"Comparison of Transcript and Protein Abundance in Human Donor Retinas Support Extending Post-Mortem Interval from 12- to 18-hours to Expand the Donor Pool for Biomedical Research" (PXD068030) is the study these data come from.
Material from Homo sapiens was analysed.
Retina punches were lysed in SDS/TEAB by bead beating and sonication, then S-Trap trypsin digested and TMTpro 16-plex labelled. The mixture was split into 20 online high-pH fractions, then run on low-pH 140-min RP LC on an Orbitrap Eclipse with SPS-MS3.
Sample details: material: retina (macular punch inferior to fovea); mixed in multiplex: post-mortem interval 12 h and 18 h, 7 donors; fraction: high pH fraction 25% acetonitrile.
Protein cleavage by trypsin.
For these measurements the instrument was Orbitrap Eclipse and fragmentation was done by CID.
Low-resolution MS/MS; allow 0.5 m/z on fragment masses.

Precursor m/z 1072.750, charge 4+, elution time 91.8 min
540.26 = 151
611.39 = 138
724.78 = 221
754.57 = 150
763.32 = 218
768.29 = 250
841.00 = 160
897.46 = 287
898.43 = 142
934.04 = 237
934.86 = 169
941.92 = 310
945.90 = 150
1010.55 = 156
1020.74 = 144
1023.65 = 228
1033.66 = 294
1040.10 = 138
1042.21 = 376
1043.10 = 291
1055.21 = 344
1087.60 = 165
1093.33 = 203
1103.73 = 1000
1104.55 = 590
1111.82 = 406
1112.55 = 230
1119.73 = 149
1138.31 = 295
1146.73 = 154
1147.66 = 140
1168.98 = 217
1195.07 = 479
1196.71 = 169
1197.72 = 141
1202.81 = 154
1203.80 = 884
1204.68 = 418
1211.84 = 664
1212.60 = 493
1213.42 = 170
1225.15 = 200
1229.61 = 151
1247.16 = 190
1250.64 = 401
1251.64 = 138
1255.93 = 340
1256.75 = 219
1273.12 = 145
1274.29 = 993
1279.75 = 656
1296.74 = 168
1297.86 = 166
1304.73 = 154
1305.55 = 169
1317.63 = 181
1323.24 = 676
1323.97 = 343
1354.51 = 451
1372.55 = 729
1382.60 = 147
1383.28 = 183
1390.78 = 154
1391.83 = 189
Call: [TMTpro]-MAAISESNINLC[Carbamidomethyl]GSHC[Carbamidomethyl]GVSIGEDGPSQMALEDLAM[Oxidation]FR (90%)
Modifications: a TMTpro tag on the N-terminus, carbamidomethylation on C12, carbamidomethylation on C16 and oxidation on M35 | Molecular formula: C171[13C]7H288N48[15N]2O62S5 | Theoretical neutral mass: 4286.9699 Da | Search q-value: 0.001 | Source protein: Transketolase (TKT, P29401) | Location: 402-438 | Neutral mass: 4286.971 Da | Order not shown by the fragments: M1-V18, S19-I20, G21-E22, P25-A29, D32-L33, A34-R37
Fragment annotation: y4 (540.26), y6 (768.29), y7 (897.46), y8 (1010.55), y19++ (1042.21), b18++ (1103.73), b20++ (1203.80), b22++ (1296.74), b23++ (1354.51), b24++ (1382.60), b10-H2O (1317.63), y7 isotope (898.43)